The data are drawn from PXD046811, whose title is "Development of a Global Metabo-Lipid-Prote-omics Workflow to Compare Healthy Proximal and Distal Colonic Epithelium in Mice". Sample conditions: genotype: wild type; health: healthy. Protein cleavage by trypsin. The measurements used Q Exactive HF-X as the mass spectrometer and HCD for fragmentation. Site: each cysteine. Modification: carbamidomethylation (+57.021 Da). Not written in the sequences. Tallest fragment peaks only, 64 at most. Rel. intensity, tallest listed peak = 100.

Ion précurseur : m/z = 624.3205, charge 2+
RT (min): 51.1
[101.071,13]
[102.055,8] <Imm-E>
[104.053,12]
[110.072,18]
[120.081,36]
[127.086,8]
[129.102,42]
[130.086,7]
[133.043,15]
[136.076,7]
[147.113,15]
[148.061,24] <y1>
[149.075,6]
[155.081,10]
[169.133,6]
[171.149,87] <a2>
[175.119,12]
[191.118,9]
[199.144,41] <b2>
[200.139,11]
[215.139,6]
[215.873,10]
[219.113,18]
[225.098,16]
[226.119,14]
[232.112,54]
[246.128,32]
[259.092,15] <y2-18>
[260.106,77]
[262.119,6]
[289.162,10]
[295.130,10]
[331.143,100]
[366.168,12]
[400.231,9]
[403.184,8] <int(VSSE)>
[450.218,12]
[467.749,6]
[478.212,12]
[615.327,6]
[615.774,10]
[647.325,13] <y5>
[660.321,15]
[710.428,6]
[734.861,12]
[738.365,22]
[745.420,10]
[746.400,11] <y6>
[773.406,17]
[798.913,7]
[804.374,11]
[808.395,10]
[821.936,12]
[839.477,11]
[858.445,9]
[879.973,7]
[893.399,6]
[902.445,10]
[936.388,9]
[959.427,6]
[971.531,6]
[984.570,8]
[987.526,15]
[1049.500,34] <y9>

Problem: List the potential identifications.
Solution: VVSSEVKEIEE, probability 0.99

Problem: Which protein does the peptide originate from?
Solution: Keratin, type I cytoskeletal 20 (Krt20, Q9D312), residues 419 to 429.

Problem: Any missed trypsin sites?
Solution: Missed cleavages: 1; C-terminal to K7.

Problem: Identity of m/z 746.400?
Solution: The peak at m/z 746.400 is y6: the last 6 residues (VKEIEE), charge 1+.